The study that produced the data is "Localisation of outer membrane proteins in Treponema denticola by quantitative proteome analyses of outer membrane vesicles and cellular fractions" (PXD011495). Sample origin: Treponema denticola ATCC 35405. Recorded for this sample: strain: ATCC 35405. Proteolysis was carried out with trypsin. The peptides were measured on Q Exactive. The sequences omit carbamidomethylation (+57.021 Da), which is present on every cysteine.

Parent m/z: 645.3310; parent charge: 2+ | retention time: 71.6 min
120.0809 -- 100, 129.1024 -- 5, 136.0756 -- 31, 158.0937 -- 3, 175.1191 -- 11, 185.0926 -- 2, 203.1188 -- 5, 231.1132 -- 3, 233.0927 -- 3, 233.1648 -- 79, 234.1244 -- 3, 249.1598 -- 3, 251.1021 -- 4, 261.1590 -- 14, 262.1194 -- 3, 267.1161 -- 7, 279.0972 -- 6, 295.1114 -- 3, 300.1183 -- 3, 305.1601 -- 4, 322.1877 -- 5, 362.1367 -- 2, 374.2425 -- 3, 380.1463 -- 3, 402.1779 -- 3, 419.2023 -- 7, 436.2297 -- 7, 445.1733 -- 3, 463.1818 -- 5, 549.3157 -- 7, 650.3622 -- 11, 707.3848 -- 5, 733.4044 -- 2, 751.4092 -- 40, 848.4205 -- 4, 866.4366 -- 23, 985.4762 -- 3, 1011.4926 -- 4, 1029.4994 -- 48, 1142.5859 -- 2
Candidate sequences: {"FIYDTTINFR": "secure"}
Molecular formula: C61H88N14O17 | Matched intensity: 88% | Cleavages seen: 9 of 9 | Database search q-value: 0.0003 | Organism: Treponema denticola
Assigned peaks:
120.0809 imm(F)
233.1648 a2
1029.4994 y8
751.4092 y6
136.0756 imm(Y)
866.4366 y7
261.1590 b2
175.1191 y1
650.3622 y5
549.3157 y4
436.2297 y3
419.2023 y3-17
279.0972 YD internal
322.1877 y2
251.1021 YD-28 internal
1011.4926 y8-18
848.4205 y7-18
305.1601 y2-17
262.1194 NF internal
234.1244 NF-28 internal
158.0937 y1-17
380.1463 YDT internal
733.4044 y6-18
362.1367 YDT-18 internal
1142.5859 y9